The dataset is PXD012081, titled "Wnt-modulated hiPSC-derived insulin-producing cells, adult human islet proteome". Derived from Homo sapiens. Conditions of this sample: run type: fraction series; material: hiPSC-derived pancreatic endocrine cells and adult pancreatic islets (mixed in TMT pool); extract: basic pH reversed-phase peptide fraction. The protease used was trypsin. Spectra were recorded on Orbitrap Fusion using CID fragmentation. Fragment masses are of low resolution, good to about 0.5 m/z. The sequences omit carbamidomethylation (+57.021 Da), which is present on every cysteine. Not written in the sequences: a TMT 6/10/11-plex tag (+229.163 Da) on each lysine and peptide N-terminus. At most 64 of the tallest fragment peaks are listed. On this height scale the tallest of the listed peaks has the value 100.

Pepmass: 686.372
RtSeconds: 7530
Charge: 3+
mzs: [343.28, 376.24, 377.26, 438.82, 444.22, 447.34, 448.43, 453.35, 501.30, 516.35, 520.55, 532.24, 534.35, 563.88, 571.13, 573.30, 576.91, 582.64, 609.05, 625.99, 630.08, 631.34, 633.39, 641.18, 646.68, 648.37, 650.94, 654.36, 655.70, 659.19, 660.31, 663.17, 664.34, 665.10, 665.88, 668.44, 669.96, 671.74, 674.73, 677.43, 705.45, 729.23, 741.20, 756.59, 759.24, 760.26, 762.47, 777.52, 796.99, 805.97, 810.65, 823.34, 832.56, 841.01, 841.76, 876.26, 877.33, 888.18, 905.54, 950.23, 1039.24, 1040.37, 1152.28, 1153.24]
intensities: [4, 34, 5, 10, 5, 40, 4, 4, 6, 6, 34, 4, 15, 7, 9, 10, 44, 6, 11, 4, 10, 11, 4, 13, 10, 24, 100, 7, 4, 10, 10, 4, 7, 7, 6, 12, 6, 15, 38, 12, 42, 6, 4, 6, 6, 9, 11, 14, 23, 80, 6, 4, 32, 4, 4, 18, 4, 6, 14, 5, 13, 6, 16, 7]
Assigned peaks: 376.24 [y1 +K] | 447.34 [y2 +A] | 534.35 [y3 +S] | 648.37 [y4 +N] | 777.52 [y5 +E] | 905.54 [y6 +Q] | 453.35 [y6^2] | 665.10 [y9^2 +M[Oxidation]YL] | 343.28 [b1 +I] | 876.26 [b6] | 438.82 [b6^2] | 520.55 [b7^2 +Y] | 576.91 [b8^2 +L] | 641.18 [b9^2 +Q] | 705.45 [b10^2 +E] | 762.47 [b11^2 +N] | 805.97 [b12^2 +S] | 516.35 [y3-18] | 631.34 [y4-17] | 796.99 [b12-18^2] | 832.56 [b13-18^2] | 377.26 [y1+i] | 448.43 [y2+i] | 877.33 [b6+i]
Best match: ISEGLM[Oxidation]YLQENSAK [99%]
Calculated mass: 2056.0916 Da; Intensity explained: 54%; Backbone bonds with an ion: 10 of 13; Protein match: Glypican-2 (GPC2, Q8N158); Taxon: Homo sapiens